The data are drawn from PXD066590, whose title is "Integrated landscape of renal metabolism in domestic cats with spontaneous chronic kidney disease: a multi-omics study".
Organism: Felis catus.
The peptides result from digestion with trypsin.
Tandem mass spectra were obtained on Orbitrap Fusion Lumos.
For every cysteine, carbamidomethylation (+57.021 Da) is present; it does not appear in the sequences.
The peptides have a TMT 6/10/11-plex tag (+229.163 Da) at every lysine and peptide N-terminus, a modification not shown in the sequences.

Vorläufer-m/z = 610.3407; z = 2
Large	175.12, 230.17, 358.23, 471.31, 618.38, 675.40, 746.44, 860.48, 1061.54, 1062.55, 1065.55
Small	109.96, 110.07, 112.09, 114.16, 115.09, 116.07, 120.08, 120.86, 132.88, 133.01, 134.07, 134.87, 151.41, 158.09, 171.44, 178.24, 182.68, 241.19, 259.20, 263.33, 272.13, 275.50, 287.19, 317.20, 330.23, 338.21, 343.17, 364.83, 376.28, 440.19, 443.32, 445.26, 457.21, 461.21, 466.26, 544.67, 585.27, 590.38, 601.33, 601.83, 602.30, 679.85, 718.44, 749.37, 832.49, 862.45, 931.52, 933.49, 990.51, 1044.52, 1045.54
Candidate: GALFGANANR
Posterior probability: 0.99
Formula: C50[13C]4H87N16[15N]O15
Monoisotopic mass: 1218.6672 Da
Precursor error: -0.3 ppm
Cleavages seen: 9 of 9
Peak labels: 175.12 is y(1); 602.30 is y(6); 749.37 is y(7); 862.45 is y(8); 933.49 is y(9); 287.19 is b(1); 358.23 is b(2); 471.31 is b(3); 618.38 is b(4); 675.40 is b(5); 746.44 is b(6); 860.48 is b(7); 931.52 is b(8); 158.09 is y(1)-NH3; 272.13 is y(2)-NH3; 343.17 is y(3)-NH3; 457.21 is y(4)-NH3; 585.27 is y(6)-NH3; 259.20 is a(1); 330.23 is a(2); 443.32 is a(3); 590.38 is a(4); 718.44 is a(6); 832.49 is a(7); 601.33 is precursor-H2O^2; 601.83 is precursor-NH3^2; 112.09 is imm. R-NH3; 120.08 is imm. F; 230.17 is whole tag